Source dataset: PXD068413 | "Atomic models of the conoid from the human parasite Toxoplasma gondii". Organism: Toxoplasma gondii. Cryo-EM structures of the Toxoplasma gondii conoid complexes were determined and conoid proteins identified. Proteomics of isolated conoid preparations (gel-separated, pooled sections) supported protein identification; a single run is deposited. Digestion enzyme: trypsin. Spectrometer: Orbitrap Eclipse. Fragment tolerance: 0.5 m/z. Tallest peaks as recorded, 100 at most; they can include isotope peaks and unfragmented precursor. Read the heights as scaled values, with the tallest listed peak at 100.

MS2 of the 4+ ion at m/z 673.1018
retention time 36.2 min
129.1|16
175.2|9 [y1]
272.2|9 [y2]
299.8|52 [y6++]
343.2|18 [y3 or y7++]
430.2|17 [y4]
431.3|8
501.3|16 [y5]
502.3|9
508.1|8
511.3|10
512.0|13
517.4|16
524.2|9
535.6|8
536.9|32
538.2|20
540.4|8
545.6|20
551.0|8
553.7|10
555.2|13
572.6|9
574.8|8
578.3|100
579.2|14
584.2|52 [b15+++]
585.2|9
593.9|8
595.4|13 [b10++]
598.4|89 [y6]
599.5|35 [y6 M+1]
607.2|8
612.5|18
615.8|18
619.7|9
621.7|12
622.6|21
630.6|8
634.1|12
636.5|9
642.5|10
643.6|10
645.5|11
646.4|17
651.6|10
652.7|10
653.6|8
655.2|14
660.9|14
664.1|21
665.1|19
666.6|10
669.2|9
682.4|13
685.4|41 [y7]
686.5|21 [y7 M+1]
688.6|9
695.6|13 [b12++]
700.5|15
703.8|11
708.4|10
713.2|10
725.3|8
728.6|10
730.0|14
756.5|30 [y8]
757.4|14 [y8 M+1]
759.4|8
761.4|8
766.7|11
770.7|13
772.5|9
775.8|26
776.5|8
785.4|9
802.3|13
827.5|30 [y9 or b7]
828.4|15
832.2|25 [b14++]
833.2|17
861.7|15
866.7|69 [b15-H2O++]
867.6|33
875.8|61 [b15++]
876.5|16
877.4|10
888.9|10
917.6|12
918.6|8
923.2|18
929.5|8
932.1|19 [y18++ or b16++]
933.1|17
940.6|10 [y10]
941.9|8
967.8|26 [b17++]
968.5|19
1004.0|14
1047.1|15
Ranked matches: {"KSQTPERPQHLSC[+57.0215]LSLAASPASAPR": "99%"}
Molecular formula: C113H189N37O37S
Mass error: +0.6 ppm
Bond coverage: 11 of 24
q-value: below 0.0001